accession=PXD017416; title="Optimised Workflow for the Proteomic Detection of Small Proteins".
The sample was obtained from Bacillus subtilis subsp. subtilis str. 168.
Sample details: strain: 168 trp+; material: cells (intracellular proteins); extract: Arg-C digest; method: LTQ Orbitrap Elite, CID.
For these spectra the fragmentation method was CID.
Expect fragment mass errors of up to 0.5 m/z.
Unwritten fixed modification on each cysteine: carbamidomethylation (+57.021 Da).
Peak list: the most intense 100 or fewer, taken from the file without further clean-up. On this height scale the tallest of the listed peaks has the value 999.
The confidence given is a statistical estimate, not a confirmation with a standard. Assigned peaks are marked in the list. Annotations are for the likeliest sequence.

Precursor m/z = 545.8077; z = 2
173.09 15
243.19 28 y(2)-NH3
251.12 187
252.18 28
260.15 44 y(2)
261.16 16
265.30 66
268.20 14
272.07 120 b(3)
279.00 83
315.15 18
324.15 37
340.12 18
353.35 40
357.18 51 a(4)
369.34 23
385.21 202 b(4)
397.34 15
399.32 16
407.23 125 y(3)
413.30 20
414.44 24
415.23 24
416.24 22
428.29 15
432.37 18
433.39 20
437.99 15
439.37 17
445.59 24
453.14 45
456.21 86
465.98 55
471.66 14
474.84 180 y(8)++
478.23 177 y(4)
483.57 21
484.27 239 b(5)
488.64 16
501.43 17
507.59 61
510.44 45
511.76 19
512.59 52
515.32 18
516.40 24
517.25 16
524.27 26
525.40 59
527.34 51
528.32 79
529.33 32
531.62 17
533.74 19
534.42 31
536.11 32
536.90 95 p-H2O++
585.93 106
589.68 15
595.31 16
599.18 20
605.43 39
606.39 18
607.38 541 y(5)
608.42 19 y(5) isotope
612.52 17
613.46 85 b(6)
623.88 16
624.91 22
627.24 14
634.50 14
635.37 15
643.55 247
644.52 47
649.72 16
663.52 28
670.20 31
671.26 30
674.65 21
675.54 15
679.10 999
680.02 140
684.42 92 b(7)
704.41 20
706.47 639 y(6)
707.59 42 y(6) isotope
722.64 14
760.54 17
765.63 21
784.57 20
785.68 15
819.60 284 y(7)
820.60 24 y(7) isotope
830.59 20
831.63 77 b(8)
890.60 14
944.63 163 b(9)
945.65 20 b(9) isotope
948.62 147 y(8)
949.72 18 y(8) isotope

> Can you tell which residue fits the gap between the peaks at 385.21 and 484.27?
That is a gap of 99.06, so it matches valine (V) (residue mass 99.07).

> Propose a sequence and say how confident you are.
{"AAELVEAFIK": 0.99}

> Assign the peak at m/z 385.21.
Ion b(4) is the peak at m/z 385.21: the first 4 residues (AAEL), charge 1+.

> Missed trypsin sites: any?
The peptide contains none.